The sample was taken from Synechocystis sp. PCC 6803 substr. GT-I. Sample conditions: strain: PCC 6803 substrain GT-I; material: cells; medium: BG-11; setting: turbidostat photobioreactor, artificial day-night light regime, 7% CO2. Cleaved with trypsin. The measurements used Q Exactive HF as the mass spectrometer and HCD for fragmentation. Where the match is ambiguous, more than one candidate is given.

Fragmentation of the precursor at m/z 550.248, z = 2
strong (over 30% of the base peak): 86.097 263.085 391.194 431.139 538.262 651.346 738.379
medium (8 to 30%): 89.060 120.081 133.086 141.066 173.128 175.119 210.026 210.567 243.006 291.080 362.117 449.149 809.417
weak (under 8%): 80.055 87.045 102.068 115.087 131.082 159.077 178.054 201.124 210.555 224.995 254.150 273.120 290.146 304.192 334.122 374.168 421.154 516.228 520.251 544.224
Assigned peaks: 175.119: y(1) +R, 290.146: y(2) +D, 391.194: y(3) +T, 538.262: y(4) +F, 651.346: y(5) +L, 738.379: y(6) +S, 809.417: y(7) +A, 291.080: b(2) +C[Pyro-carbamidomethyl]F, 362.117: b(3) +A, 449.149: b(4) +S, 273.120: y(2)-NH3, 374.168: y(3)-NH3, 520.251: y(4)-H2O, 431.139: b(4)-H2O, 544.224: b(5)-H2O, 263.085: a(2), 334.122: a(3), 421.154: a(4), 131.082: int. AS-CO, 141.066: int. AS-H2O, 159.077: int. AS, 173.128: int. SL-CO, 201.124: int. SL, 86.097: Imm-L/I, 120.081: Imm-F
Shortlist:
1) C[Pyro-carbamidomethyl]FASLFTDR [likely]
Precursor neutral mass: 1098.481 Da